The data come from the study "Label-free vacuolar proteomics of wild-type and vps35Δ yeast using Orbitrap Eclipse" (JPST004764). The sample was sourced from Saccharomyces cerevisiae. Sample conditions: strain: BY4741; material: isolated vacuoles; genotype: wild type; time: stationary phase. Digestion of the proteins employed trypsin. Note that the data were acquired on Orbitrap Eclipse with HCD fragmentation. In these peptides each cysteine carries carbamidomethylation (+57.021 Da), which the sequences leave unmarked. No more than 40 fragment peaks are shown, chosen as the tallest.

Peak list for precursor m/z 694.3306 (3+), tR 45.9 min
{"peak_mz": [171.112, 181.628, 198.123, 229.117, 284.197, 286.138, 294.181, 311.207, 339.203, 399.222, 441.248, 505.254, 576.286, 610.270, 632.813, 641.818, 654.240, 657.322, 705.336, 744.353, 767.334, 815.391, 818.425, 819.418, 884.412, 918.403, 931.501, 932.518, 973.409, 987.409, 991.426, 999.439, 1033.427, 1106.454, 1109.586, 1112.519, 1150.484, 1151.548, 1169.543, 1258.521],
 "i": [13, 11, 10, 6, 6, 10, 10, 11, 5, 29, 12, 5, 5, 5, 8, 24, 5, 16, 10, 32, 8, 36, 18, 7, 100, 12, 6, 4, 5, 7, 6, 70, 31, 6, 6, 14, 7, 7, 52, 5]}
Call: EHDTNGIYGYIIENDTVK
Assignment confidence: 0.90
PTMs: none
Chemical formula: C91H137N23O33
Theoretical neutral mass: 2079.9749 Da
Precursor mass error: -2.4 ppm
Intensity explained: 17%
Cleavages seen: 8 of 17
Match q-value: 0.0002
Source protein: ER membrane protein complex subunit 1 (EMC1, P25574)
Location: 430-447
Taxon: Saccharomyces cerevisiae
Fragment assignments: 744.353 -> b(13)-18^2+, 818.425 -> y(7), 918.403 -> b(16)^2+, 705.336 -> y(6), 767.334 -> b(7), 1150.484 -> b(10), 987.409 -> b(9), 931.501 -> y(8), 576.286 -> y(5), 654.240 -> b(6)